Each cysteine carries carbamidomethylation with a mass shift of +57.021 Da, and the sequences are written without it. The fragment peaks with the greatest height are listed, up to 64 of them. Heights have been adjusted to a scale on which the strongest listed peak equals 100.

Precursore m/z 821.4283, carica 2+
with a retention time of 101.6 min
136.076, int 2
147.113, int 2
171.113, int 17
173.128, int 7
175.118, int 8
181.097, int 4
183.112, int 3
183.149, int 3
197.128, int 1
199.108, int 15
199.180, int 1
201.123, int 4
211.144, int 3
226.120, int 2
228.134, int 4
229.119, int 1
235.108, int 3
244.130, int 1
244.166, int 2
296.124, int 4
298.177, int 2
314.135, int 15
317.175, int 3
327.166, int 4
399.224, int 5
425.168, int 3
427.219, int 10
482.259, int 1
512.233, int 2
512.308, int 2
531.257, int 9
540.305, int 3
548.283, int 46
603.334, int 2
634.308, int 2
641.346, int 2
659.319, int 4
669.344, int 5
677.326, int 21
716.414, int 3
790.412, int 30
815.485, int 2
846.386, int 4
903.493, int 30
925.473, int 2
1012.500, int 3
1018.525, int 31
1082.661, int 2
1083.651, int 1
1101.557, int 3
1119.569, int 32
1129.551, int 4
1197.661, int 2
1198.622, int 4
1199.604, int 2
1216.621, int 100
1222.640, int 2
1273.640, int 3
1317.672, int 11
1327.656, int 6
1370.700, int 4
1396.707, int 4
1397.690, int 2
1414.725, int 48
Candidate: GAVPTPTDLLEPFER, probability 0.99
Theoretical neutral mass: 1640.8410 Da
Error: +0.6 ppm
Bond coverage: 10 of 14
Precursor neutral mass: 1640.842 Da
Residues whose order the peaks leave open: G1-V3, P12-E14
Assignments: y10 at 1216.621; y12 at 1414.725; y4 at 548.283; y9 at 1119.569; y8 at 1018.525; y7 at 903.493; y6 at 790.412; y5 at 677.326; int. AV at 171.113; int. PT at 199.108; int. PTD at 314.135; y11 at 1317.672; int. PTDL at 427.219; y4-NH3 at 531.257; y1 at 175.118; int. PTDLLE at 669.344; y5-H2O at 659.319; int. PT-H2O at 181.097; y12-H2O at 1396.707; b3 at 228.134; int. DL-CO at 201.123; int. PTD-H2O at 296.124; int. PTDLL at 540.305; y9-H2O at 1101.557; y12-NH3 at 1397.690; int. PTPTD at 512.233; y10-NH3 at 1199.604; int. VPT at 298.177; int. VP at 197.128; int. DL at 229.119

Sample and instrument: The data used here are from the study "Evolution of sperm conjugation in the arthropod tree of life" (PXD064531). Sample conditions: organism: Cuerna striata; material: spermatostyles (pooled from several males); extract: SDS-PAGE gel slice, in-gel tryptic digest; fraction: gel slice 2. Digestion was done with trypsin. Instrument = Orbitrap Fusion Lumos.